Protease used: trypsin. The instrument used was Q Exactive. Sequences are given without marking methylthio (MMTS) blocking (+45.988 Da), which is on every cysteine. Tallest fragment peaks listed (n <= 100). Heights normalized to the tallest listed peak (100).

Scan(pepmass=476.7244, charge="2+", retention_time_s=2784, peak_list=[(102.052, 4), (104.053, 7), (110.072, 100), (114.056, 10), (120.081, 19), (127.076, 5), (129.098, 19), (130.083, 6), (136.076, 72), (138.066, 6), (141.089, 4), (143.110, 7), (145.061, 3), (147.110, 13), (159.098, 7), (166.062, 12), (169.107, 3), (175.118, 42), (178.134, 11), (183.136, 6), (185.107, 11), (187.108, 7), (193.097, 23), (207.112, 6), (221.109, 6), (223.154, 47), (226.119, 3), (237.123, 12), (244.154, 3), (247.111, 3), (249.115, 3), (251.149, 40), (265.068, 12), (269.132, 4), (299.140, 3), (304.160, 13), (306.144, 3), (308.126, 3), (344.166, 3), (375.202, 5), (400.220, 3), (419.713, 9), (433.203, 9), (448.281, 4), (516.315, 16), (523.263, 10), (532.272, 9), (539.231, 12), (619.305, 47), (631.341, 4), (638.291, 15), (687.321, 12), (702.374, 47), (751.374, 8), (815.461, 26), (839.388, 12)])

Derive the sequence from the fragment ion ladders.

Precursor m/z = 476.7244, charge = 2+, neutral mass = 951.434 Da.

y series, C-terminal end first, starting from the mass of water plus a proton (19.018):
y1 175.118: +156.100 = R
y2 304.160: +129.042 = E
y3 433.203: +129.043 = E
y4 532.272: +99.069 = V
y5 619.305: +87.033 = S
y7 839.388: +220.083 = a gap that fits G + Y (order open)
The whole peptide (MH+) lies 113.05 above the last y ion, matching A with the terminal +42.01

Partial sequence: [+42.0106]-A[220.083 Da]SVEER.

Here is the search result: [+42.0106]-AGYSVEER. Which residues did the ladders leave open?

The gap of 220.083 is GY, calculated 220.085.
Peptide mass: 951.430 Da (calculated).

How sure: confident
Annotated peaks: 175.118 y1, 304.160 y2, 433.203 y3, 532.272 y4, 619.305 y5, 839.388 y7, 114.056 b1, 306.144 a3, 308.126 int. GYS, 136.076 imm Y